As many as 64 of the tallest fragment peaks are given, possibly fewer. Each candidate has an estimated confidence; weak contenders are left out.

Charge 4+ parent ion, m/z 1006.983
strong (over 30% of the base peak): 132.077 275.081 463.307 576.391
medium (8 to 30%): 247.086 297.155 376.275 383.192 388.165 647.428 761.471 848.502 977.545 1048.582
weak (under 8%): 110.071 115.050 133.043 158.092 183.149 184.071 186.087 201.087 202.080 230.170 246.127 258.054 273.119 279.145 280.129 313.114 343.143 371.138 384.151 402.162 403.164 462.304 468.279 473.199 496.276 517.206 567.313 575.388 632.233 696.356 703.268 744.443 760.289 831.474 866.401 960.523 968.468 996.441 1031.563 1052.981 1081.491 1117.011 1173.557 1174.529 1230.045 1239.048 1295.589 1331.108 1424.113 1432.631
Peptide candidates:
1. NC[Carbamidomethyl]LEDAGLTADEVDHINMHGTSTPLGDIAESNAISK[TMT6plex]	0.90
Formula: C164[13C]4H271N46[15N]O63S2
Bonds covered: 15 of 35
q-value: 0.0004
Observed mass: 4023.903 Da
Order not shown by the fragments: N1-C2, L8-D27
What each peak is: y1+ = 376.275, y2+ = 463.307, y3+ = 576.391, y4+ = 647.428, y5+ = 761.471, y6+ = 848.502, y7+ = 977.545, y8+ = 1048.582, b2+ = 275.081, b3+ = 388.165, b4+ = 517.206, b5+ = 632.233, b6+ = 703.268, b7+ = 760.289, b27++ = 1432.631, y5-NH3+ = 744.443, y6-NH3+ = 831.474, y7-NH3+ = 960.523, y8-NH3+ = 1031.563, b2-NH3+ = 258.054, b3-NH3+ = 371.138, b27-NH3++ = 1424.113, a2+ = 247.086, int(NA-CO) = 158.092, int(SN-H2O) = 184.071, int(NA) = 186.087, int(AE) = 201.087, int(SN) = 202.080, int(SNA) = 273.119, int(PLGD) = 383.192, int(AESN) = 402.162, int(C[Carbamidomethyl]LE) = 403.164, int(PLGDI) = 496.276, int(PLGDIA) = 567.313, H immonium = 110.071, C(cam) immonium = 133.043, intact tag = 230.170

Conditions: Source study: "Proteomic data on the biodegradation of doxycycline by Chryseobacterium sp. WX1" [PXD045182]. organism=Chryseobacterium sp. P567. The sample: strain: WX1; material: cells; time: 24 h; medium: doxycycline degradation medium. For digestion, trypsin was used. MS2 spectra: HCD, acquired on Orbitrap Exploris 480.